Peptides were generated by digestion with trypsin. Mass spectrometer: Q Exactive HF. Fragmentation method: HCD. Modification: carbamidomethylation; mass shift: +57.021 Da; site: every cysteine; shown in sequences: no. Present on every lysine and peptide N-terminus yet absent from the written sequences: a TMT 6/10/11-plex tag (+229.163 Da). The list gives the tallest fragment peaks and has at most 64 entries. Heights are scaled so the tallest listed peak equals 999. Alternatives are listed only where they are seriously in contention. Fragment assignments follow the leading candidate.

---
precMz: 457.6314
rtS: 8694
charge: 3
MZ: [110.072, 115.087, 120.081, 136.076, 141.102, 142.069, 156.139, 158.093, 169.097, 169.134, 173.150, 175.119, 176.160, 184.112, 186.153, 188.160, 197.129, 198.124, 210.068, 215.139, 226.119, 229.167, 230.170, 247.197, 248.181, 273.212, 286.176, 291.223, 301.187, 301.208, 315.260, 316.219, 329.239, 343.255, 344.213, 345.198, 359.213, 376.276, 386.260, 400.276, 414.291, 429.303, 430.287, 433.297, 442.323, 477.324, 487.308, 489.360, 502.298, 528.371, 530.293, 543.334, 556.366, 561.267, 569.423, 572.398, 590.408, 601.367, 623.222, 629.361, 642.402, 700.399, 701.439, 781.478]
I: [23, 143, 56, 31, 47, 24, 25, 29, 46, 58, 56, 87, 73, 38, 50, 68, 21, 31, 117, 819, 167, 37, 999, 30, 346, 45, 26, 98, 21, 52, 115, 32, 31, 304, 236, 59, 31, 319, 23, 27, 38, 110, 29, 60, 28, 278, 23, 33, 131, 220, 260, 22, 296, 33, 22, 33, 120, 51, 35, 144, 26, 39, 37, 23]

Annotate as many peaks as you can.
376.276 y1 +K; 477.324 y2 +T; 590.408 y3 +L; 343.255 b1 +L; 556.366 b3 +NV; 781.478 b5 +PQ; 572.398 y3-H2O; 701.439 y4-NH3; 315.260 a1; 429.303 a2; 528.371 a3; 230.170 tag ion

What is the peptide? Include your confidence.
#1 LNVPQLTK [fairly confident, 95%]

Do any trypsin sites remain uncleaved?
No.

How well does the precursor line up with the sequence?
The m/z should be 457.6306 in theory, so the error is +1.8 ppm.